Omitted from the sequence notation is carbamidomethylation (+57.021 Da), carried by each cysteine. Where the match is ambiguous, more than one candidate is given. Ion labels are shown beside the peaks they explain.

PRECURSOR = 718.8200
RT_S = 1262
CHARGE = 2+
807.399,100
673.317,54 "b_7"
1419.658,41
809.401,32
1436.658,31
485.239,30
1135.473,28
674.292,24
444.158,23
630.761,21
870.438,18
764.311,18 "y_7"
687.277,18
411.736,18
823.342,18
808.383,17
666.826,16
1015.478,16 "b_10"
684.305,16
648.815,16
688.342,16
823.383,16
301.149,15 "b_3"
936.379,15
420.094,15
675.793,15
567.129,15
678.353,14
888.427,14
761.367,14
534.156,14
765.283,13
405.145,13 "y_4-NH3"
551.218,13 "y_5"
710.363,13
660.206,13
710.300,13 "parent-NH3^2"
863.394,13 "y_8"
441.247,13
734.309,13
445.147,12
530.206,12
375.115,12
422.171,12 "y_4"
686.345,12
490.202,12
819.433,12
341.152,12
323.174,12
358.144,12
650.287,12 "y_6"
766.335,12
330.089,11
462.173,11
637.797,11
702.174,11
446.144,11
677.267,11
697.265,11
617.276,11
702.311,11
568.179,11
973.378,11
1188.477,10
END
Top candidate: NVSTGDVNVEM[+15.9949]NAA, 0.85 / something unlisted, 0.15
Mods: oxidation on M11
Chemical formula: C56H93N17O25S
Share of listed intensity explained: 16%
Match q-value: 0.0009
Taxon: Homo sapiens
Residues the ladder does not order: N1-S3, T4-D6, M11-A14

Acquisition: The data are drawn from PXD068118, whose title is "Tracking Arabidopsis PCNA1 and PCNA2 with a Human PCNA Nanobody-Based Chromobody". The sample derives from Arabidopsis thaliana. The study tests whether a human PCNA nanobody-based chromobody can track the two Arabidopsis PCNA isoforms, and whether AtPCNA1 and AtPCNA2 form a complex. Flower buds from plants expressing PCNA1-TagRFP and from wild-type Col-0 controls were cross-linked and immunoprecipitated with RFP-Trap beads, and the co-purified proteins were identified by mass spectrometry. Sample conditions: material: flower buds; treatment: pull-down with RFP-Trap; extract: formaldehyde cross-linked RFP-Trap immunoprecipitate. Enzyme used for proteolysis: trypsin. Mass spectrometer used: timsTOF Pro 2.